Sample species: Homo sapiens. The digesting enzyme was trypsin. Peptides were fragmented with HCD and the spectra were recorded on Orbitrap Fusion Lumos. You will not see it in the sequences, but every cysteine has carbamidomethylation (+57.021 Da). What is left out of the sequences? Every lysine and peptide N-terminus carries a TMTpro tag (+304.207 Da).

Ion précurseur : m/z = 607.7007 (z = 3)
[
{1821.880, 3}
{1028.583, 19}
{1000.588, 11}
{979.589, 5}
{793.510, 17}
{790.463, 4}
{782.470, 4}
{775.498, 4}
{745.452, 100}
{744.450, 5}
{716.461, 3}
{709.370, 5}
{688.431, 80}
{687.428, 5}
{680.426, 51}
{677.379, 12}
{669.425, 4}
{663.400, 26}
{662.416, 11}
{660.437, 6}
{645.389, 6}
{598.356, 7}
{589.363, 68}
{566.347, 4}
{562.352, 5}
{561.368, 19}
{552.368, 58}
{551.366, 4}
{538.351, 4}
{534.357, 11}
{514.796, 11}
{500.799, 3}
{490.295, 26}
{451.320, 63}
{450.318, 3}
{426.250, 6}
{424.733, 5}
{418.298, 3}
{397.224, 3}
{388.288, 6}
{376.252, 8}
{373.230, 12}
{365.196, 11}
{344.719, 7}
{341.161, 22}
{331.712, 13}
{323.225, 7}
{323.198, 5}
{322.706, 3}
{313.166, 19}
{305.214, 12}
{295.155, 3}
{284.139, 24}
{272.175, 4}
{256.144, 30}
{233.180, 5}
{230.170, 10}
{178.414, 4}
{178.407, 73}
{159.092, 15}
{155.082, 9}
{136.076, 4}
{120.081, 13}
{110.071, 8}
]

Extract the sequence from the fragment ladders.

The precursor m/z of 607.7007 at charge 3+ translates to a neutral mass of 1820.080 Da.

From a start of water plus a proton (19.018), the y ions read from the C-terminal end:
y1 451.320: +432.302 = K(+304.21)
y2 552.368: +101.048 = T
y3 680.426: +128.058 = Q
y4 793.510: +113.084 = L/I
y5 979.589: +186.079 = W
Last y -> MH+ (whole peptide): 841.50 = an unresolved gap

b-ion series, N-terminus onward, starting at 1.007 (a proton):
b1 376.252: +375.245 = A with the terminal +304.21
b2 490.295: +114.043 = N
b3 589.363: +99.068 = V
b4 688.431: +99.068 = V
b5 745.452: +57.021 = G
b7 1028.583: +283.131 = possibly P + W

b 745.452 plus y 979.589 differs from the neutral mass plus two protons by 97.05 = P

ANVVGPWIQTK, calculated mass 1820.081 Da, is the peptide that was matched. Note that the steps do not separate L from I.

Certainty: 99%
Ions assigned:
- 155.082: GP internal
- 159.092: imm. W
- 256.144: PW-CO internal
- 284.139: PW internal
- 305.214: intact tag
- 331.712: y3-H2O(2+)
- 341.161: GPW internal
- 376.252: b1
- 397.224: PWI internal
- 451.320: y1
- 490.295: b2
- 534.357: y2-H2O
- 552.368: y2
- 561.368: a3
- 589.363: b3
- 660.437: a4
- 662.416: y3-H2O
- 663.400: y3-NH3
- 680.426: y3
- 688.431: b4
- 745.452: b5
- 775.498: y4-H2O
- 793.510: y4
- 979.589: y5
- 1000.588: a7
- 1028.583: b7